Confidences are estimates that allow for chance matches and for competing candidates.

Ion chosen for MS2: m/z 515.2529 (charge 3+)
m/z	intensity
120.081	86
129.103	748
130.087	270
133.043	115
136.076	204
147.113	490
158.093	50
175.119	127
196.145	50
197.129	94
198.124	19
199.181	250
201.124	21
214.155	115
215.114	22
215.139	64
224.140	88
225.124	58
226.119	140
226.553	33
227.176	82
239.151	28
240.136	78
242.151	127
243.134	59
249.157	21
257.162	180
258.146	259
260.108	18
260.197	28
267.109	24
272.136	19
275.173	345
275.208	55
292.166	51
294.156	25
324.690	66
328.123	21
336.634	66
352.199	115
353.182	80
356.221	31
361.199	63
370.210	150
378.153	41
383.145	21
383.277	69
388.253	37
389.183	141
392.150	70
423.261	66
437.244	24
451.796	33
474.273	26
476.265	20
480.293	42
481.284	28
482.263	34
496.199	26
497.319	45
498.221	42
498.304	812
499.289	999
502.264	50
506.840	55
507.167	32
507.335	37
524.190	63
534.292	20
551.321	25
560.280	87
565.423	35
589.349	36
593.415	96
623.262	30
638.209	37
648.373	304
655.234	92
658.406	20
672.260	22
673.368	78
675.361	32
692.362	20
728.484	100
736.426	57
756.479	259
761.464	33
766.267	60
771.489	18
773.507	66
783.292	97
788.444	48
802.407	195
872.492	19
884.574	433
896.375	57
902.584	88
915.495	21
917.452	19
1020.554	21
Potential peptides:
1) C(cam)PEHMQIPQYIK (confidence 0.99)
Mods: carbamidomethylation on C1 | Molecular formula: C68H106N18O19S2 | Calculated monoisotopic mass: 1542.7323 Da | Intensity explained: 30% | Bond coverage: 9 of 11 | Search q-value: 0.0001 | Source protein: NADPH-dependent glutamate synthase beta chain-like oxidoreductase (Ferpe_2010, H9UEW4) | Organism: Fervidobacterium pennivorans | Measured neutral mass: 1542.737 Da
Fragment matches: 129.103 (y1-H2O); 130.087 (y1-NH3); 133.043 (a1); 136.076 (immonium Y); 147.113 (y1); 260.197 (y2); 324.690 (y5++); 328.123 (b5++); 383.145 (b6-H2O++); 389.183 (int. PQY); 392.150 (b6++); 423.261 (y3); 496.199 (a4); 502.264 (y8-NH3++); 524.190 (b4); 534.292 (y4-NH3); 551.321 (y4); 623.262 (int. PEHMQ); 648.373 (y5); 655.234 (b5); 692.362 (y11++); 761.464 (y6); 766.267 (b6-NH3); 783.292 (b6); 872.492 (y7-NH3); 896.375 (b7); 1020.554 (y8)

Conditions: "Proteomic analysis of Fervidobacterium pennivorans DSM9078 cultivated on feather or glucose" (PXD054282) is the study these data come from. The sample was obtained from Fervidobacterium pennivorans DSM 9078. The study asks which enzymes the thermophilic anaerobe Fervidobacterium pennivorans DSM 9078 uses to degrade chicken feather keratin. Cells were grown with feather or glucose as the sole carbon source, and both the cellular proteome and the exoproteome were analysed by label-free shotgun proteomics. Enzyme used for proteolysis: trypsin. Measured on Orbitrap Exploris 480.